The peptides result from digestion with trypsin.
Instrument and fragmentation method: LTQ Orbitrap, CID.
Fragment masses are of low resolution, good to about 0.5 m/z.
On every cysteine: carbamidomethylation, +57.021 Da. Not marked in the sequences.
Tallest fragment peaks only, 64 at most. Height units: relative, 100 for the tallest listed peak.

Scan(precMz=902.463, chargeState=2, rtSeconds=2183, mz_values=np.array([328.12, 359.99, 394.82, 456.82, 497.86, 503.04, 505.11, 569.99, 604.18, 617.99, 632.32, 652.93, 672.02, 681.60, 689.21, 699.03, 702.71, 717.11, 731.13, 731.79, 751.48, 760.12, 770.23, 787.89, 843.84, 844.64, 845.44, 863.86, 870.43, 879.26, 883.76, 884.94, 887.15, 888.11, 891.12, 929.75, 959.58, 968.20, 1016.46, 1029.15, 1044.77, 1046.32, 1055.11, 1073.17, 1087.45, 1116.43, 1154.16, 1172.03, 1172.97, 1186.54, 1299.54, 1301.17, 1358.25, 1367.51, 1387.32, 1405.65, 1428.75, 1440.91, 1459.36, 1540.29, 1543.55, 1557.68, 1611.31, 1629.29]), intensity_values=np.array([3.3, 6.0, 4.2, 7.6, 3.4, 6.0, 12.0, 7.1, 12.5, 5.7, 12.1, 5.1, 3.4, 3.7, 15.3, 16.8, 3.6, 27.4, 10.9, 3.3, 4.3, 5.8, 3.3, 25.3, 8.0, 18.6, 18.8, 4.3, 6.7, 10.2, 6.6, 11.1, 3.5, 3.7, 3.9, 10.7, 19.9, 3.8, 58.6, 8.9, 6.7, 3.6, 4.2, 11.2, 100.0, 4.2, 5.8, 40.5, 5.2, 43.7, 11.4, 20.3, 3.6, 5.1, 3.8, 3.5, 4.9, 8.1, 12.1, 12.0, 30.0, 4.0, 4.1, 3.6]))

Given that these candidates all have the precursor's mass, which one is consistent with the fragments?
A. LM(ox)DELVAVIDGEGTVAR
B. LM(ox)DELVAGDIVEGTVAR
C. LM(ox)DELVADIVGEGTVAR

B - LM(ox)DELVAGDIVEGTVAR.

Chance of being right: 99%
Ions assigned:
1087.45 → y11
1016.46 → y10
1186.54 → y12
1543.55 → y15
717.11 → b6
959.58 → y9
845.44 → b8
844.64 → y8
699.03 → b6-H2O
689.21 → a6
1459.36 → b14
632.32 → y6
505.11 → b4
1299.54 → y13
1073.17 → b10
731.13 → y7
503.04 → y5
617.99 → b5
1428.75 → y14
770.23 → b7-H2O
328.12 → y3-NH3